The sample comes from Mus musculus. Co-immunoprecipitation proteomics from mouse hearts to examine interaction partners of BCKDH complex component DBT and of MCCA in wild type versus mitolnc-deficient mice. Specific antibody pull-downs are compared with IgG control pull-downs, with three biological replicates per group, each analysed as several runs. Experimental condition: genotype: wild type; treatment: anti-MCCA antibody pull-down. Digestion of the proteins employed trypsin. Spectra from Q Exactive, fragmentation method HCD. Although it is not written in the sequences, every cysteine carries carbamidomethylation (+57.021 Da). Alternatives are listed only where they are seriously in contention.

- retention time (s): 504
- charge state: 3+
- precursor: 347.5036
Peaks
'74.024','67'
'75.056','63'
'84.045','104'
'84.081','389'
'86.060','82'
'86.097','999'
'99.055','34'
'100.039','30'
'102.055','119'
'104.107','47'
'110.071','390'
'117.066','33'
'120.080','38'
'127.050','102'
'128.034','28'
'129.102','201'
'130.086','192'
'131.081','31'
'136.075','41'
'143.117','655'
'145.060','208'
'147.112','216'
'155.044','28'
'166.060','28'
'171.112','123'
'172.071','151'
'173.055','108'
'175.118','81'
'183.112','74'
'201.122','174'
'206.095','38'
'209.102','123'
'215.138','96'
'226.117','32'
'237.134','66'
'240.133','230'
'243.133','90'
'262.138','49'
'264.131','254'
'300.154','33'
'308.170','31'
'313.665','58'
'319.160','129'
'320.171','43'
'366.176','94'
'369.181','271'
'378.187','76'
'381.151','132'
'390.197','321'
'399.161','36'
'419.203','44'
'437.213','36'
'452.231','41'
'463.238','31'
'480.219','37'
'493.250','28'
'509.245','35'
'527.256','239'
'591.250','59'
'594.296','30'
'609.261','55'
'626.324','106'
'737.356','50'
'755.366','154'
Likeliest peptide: DGIEVHAGDK (confidence 99%)
Modified residues: none | Molecular formula: C43H69N13O17 | Precursor error: -4.3 ppm | Backbone bonds with an ion: 9 of 9 | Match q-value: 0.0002 | Protein match: Titin (Ttn, A2ASS6) | Protein positions: 2216-2225 | Precursor neutral mass: 1039.489 Da | Order not shown by the fragments: none
Fragment ions: 84.045 Imm-E-H2O, 84.081 Imm-K-NH3, 86.097 Imm-L/I, 102.055 Imm-E, 110.071 Imm-H, 129.102 y1-H2O+, 130.086 y1-NH3+, 143.117 int. GI-CO, 145.060 a2+, 147.112 y1+, 155.044 b2-H2O+, 171.112 int. GI, 173.055 b2+, 209.102 int. HA, 215.138 int. IE-CO, 237.134 int. VH, 243.133 int. IE, 262.138 y2+, 264.131 y5++, 300.154 int. GIE, 308.170 int. VHA, 313.665 y6++, 319.160 y3+, 366.176 int. EVH, 369.181 y7-H2O++, 378.187 y7++, 381.151 int. HAGD, 390.197 y4+, 437.213 int. EVHA, 463.238 y9++, 509.245 y5-H2O+, 527.256 y5+, 626.324 y6+, 737.356 y7-H2O+, 755.366 y7+